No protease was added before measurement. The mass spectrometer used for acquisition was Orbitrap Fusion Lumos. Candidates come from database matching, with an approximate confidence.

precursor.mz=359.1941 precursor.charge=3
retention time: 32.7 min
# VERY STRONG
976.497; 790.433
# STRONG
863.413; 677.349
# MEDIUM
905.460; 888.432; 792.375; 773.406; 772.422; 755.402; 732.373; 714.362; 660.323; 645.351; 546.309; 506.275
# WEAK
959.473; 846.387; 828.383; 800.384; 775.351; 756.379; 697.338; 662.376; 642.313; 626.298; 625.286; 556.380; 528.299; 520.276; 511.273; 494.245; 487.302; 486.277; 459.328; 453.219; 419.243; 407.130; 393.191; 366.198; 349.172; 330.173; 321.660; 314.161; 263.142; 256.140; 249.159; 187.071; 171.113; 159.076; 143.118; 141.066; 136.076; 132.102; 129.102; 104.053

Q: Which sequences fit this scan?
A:
1) VADQRSRML | 99%

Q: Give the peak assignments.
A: 132.102: y1 +L | 263.142: y2 +M | 419.243: y3 +R | 506.275: y4 +S | 662.376: y5 +R | 790.433: y6 +Q | 905.460: y7 +D | 976.497: y8 +A | 171.113: b2 +VA | 645.351: y5-NH3 | 772.422: y6-H2O | 773.406: y6-NH3 | 888.432: y7-NH3 | 959.473: y8-NH3 | 143.118: a2 | 159.076: internal-AD-CO | 187.071: internal-AD | 528.299: internal-QRSR | 104.053: M immonium